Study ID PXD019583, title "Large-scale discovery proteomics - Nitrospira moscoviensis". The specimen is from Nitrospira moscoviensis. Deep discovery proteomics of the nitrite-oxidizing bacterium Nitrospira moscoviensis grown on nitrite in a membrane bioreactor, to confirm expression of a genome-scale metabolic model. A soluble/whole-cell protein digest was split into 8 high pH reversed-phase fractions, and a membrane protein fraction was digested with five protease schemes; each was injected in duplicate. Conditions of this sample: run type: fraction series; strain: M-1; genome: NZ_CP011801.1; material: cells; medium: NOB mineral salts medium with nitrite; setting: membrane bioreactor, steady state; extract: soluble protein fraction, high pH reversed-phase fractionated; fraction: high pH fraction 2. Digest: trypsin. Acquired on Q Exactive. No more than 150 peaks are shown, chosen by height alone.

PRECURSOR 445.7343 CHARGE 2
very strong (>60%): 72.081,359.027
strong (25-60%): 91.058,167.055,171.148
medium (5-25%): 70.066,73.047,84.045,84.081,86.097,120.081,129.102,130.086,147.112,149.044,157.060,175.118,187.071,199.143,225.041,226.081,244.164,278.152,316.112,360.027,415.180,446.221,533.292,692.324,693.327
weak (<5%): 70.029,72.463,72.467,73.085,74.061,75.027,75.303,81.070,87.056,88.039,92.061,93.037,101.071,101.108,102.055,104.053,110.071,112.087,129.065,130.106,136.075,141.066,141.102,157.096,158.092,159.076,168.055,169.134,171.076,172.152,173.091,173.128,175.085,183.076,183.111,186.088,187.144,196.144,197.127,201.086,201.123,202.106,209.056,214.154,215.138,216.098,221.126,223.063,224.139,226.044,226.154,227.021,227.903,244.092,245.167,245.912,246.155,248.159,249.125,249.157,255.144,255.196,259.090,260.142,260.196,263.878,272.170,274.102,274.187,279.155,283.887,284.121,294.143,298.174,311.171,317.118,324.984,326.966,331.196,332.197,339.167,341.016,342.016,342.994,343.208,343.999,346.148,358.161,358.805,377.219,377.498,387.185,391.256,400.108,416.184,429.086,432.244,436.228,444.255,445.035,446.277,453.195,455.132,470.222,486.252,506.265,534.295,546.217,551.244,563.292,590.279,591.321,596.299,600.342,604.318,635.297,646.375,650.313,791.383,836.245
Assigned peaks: 147.112 = y1, 278.152 = y2, 377.219 = y3, 506.265 = y4, 635.297 = y5, 692.324 = y6, 199.143 = b2, 129.102 = y1-H2O, 130.086 = y1-NH3, 260.142 = y2-H2O, 171.148 = a2, 316.112 = int GEE, 358.161 = int EEV, 415.180 = int VGEE, 72.081 = Imm-V, 84.045 = Imm-E-H2O, 84.081 = Imm-K-NH3, 101.108 = Imm-K, 102.055 = Imm-E, 104.053 = Imm-M, 130.106 = y1-H2O isotope, 172.152 = a2 isotope, 279.155 = y2 isotope, 317.118 = int GEE isotope, 416.184 = int VGEE isotope, 693.327 = y6 isotope
Likeliest peptide: VVGEEVMK
ID confidence: 99%
Next best: none
Precursor error: -4.3 ppm; Explained intensity: 37%; Bonds covered: 6 of 7; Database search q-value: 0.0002; Residues the ladder does not order: none